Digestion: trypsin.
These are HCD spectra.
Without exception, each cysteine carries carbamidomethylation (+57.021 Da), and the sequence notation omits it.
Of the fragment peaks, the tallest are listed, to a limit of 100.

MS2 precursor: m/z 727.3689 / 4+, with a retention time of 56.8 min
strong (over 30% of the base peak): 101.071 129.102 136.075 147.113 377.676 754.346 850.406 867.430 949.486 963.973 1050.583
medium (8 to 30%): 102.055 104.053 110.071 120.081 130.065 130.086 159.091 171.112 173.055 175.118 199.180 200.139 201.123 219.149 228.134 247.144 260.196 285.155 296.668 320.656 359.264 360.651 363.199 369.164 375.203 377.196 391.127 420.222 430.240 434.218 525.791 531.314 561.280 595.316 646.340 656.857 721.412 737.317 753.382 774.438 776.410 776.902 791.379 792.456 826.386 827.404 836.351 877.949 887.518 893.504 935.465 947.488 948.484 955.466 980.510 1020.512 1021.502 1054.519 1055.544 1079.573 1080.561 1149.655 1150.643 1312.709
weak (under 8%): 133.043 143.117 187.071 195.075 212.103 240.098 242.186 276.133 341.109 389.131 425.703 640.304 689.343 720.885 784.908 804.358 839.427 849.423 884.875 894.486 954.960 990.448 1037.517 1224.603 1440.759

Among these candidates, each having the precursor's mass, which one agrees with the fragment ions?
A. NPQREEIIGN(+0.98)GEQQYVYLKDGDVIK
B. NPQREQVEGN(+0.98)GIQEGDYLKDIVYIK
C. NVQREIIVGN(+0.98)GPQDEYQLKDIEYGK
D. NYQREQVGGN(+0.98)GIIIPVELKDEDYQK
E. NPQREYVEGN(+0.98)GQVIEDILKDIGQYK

Choice A, NPQREEIIGN(+0.98)GEQQYVYLKDGDVIK.

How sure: 0.98
Matched peaks: 867.430 -> b7, 754.346 -> b6, 963.973 -> y17++, 136.075 -> Y immonium, 129.102 -> y1-H2O, 377.676 -> b6++, 147.113 -> y1, 1050.583 -> y9, 101.071 -> Q immonium, 850.406 -> b7-NH3, 737.317 -> b6-NH3, 434.218 -> b7++, 935.465 -> y16++, 877.949 -> y15++, 1020.512 -> y18++, 774.438 -> y7, 646.340 -> y6, 531.314 -> y5, 130.086 -> y1-NH3, 1149.655 -> y10, 955.466 -> y17-NH3++, 1312.709 -> y11, 887.518 -> y8, 260.196 -> y2, 776.410 -> y13-NH3++, 525.791 -> y9++, 753.382 -> internal PQREEI, 980.510 -> b8, 102.055 -> E immonium, 369.164 -> b6-NH3++, 359.264 -> y3, 171.112 -> internal IG, 173.055 -> internal GN(+0.98), 656.857 -> y11++, 143.117 -> internal IG-CO, 954.960 -> y17-H2O++, 784.908 -> y13++, 640.304 -> internal PQREE, 212.103 -> b2, 1037.517 -> b9, 849.423 -> b7-H2O, 425.703 -> b7-NH3++, 1440.759 -> y12, 187.071 -> internal GE, 720.885 -> y12++, 195.075 -> b2-NH3, 242.186 -> y2-H2O